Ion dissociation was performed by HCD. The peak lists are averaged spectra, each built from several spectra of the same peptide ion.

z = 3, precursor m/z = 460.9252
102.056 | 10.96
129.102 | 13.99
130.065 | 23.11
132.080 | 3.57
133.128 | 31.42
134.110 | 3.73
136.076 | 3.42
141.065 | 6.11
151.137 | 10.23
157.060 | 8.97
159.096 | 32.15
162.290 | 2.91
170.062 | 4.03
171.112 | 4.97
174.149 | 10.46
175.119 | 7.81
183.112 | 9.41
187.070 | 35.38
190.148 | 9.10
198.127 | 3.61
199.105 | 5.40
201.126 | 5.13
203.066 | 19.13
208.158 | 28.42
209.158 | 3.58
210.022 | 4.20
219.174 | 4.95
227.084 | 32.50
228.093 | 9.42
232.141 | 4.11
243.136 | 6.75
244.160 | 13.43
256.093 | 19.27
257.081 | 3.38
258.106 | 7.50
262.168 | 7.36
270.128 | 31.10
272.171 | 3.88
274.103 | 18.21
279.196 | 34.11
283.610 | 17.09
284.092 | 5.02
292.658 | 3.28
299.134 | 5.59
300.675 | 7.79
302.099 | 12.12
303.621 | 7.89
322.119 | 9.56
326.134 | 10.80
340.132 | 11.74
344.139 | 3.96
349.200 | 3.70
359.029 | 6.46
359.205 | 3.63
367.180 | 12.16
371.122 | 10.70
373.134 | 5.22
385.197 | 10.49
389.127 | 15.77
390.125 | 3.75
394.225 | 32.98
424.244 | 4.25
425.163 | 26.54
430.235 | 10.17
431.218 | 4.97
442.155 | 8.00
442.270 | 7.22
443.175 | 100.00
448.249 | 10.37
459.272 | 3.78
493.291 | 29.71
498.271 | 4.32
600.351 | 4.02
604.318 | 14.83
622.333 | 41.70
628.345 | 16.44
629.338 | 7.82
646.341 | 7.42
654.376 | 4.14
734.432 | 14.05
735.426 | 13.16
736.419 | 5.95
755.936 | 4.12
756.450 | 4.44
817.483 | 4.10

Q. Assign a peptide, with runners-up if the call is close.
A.
1. EK(+4.03)PTWLEVDAGK(+4.03) 99%

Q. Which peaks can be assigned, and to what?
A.
mz,ion
102.06,a1
133.13,y1-18
134.11,y1-17
151.14,y1
171.11,b3-18(2+)
190.15,y2-18
208.16,y2
209.16,y2 13C
244.16,b2-18
262.17,b2
279.20,y3
326.13,EVD-18 internal
344.14,EVD internal
359.21,y7-18(2+)
394.23,y4
493.29,y5
498.27,PTWL internal
604.32,y6-18
622.33,y6
628.35,b5-18
629.34,b5-18 13C
646.34,b5
735.43,y7
736.42,y7 13C

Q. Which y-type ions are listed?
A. y1, y2, y3, y4, y5, y6 and y7.

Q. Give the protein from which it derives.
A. Small ribosomal subunit protein uS4 (rpsD, P0A7V8), residues 166 to 177.